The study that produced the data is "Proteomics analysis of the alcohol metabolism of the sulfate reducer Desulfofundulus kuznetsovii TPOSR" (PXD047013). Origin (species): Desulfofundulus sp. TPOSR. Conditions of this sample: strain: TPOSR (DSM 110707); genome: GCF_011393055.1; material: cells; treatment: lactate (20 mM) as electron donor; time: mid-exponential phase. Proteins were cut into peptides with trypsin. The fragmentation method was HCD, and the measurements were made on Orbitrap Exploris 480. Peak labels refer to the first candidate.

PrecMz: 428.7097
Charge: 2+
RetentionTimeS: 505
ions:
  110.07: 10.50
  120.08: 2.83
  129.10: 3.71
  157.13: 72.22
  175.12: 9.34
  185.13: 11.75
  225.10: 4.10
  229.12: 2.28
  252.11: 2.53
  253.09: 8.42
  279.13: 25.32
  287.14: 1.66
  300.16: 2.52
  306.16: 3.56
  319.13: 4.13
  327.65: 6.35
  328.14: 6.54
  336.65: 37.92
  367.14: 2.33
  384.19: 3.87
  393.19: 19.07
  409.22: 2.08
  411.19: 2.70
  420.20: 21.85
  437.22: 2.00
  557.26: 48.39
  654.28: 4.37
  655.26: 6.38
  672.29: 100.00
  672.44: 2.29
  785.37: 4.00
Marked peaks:
H immonium	110.07
a2	157.13
y1	175.12
b2	185.13
internal DH-CO	225.10
internal ID	229.12
internal HN	252.11
internal DH	253.09
y4++	279.13
b3	300.16
y2	306.16
y5-H2O++	327.65
y5++	336.65
y6-H2O++	384.19
y6++	393.19
a4	409.22
y3	420.20
b4	437.22
y4	557.26
y5-H2O	654.28
y5-NH3	655.26
y5	672.29
y6	785.37
Peptide matches: {"AIDHNMR": "99%"}
PTMs: none
Monoisotopic mass: 855.4021 Da
Intensity explained: 94%
From protein: 4Fe-4S dicluster domain-containing protein (SAMN02745219_03545, A0A1M6MWH4)
Residues: 172-178
Residues whose order the peaks leave open: none